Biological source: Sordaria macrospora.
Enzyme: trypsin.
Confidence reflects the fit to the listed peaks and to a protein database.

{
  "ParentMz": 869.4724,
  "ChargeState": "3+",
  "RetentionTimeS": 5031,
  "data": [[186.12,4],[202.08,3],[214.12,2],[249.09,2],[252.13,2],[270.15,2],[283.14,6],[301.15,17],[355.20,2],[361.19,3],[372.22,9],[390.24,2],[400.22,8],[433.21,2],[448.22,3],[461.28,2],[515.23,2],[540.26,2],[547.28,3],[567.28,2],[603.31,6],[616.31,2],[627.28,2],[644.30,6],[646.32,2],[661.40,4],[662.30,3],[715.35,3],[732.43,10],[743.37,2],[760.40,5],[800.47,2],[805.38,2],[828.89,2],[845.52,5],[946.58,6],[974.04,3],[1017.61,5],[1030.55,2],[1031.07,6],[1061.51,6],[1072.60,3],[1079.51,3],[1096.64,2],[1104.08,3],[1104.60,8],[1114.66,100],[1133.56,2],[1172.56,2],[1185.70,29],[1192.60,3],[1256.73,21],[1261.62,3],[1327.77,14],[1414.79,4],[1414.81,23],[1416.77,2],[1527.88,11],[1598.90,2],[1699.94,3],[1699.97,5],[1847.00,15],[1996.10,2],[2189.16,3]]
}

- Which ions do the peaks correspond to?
  - y3 +SKR, 390.24
- y4 +A, 461.28
- y6 +SL, 661.40
- y7 +A, 732.43
- y8 +L, 845.52
- y9 +T, 946.58
- y10 +A, 1017.61
- y11 +P, 1114.66
- y12 +A, 1185.70
- y13 +A, 1256.73
- y14 +A, 1327.77
- y15 +S, 1414.81
- y16 +L, 1527.88
- y17 +A, 1598.90
- y18 +T, 1699.97
- y19 +M[+15.9949], 1847.00
- y21 2+ +NV, 1030.55
- y22 2+ +F, 1104.08
- b3 +VSN, 301.15
- b4 +V, 400.22
- b5 +F, 547.28
- b7 +NV, 760.40
- b10 +M[+15.9949]TA, 1079.51
- b11 +L, 1192.60
- y11-H2O, 1096.64
- y22-H2O, 2189.16
- b3-H2O, 283.14
- b6-NH3, 644.30
- b7-NH3, 743.37
- b10-H2O, 1061.51
- b12-H2O, 1261.62
- a4, 372.22
- internal NV-CO, 186.12
- internal SN, 202.08
- internal NV, 214.12
- internal M[+15.9949]T, 249.09
- internal PAT-H2O, 252.13
- internal PAT, 270.15
- internal M[+15.9949]TAL, 433.21
- internal SNVF, 448.22

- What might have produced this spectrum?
  VSNVFNVM[+15.9949]TALSAAAPATLASLASKR - 99%

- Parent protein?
  DUF676 domain-containing protein (SMACR_07853, A0A8S8ZFI6), residues 160 to 185.

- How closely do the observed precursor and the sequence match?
  Theoretical m/z = 869.4705, thus error = +2.1 ppm.

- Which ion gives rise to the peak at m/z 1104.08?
  m/z 1104.08: y22 2+, the last 22 residues (FNVMTALSAAAPATLASLASKR), charge 2+.

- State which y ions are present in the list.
  y3, y4, y6, y7, y8, y9, y10, y11, y12, y13, y14, y15, y16, y17, y18, y19, y21 and y22.